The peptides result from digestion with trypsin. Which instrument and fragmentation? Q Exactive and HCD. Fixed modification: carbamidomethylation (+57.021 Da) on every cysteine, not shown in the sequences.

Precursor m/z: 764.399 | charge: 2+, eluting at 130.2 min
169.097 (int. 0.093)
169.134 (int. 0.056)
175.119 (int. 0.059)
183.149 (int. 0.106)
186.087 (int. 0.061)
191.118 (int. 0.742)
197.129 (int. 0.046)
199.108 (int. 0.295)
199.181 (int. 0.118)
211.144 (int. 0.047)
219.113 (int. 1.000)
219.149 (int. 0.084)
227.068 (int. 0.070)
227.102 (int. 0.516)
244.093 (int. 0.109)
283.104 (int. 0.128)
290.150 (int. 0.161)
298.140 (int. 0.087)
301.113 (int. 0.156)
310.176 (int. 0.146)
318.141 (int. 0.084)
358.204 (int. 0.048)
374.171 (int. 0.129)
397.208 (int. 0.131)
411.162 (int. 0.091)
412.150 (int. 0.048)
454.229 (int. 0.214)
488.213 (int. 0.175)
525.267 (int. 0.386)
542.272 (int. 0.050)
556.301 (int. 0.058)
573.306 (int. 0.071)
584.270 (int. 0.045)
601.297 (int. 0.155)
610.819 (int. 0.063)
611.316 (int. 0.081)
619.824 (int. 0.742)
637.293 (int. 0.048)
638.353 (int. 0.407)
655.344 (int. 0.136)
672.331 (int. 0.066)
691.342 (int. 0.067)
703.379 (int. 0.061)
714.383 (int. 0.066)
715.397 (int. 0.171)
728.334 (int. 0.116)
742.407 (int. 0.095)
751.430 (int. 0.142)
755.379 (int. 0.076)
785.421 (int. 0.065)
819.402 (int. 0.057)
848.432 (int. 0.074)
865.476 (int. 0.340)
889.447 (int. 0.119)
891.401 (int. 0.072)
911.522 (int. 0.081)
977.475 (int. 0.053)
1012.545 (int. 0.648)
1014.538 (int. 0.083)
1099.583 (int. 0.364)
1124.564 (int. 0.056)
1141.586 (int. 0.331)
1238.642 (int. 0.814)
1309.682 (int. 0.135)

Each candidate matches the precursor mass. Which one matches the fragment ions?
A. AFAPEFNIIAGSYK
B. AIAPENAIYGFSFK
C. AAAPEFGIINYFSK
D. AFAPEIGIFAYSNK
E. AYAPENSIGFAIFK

A (AFAPEFNIIAGSYK). b and y ions matched in the spectrum: 15 for A, 1 for B, 0 for C, 8 for D and 0 for E.

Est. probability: 99%
Marked peaks: b2 at 219.113 | y11 at 1238.642 | y11^2+ at 619.824 | a2 at 191.118 | y9 at 1012.545 | int PE at 227.102 | y6 at 638.353 | y5 at 525.267 | y8 at 865.476 | y10 at 1141.586 | int PE-CO at 199.108 | y4 at 454.229 | int PEFN at 488.213 | b3 at 290.150 | int PEFNI at 601.297 | y2 at 310.176 | y7 at 751.430 | y12^2+ at 655.344 | y12 at 1309.682 | y3 at 397.208 | int PEF at 374.171 | int AP at 169.097 | int APE at 298.140 | y11-NH3^2+ at 611.316 | int PEFNII at 714.383 | y11-H2O^2+ at 610.819 | y10-NH3 at 1124.564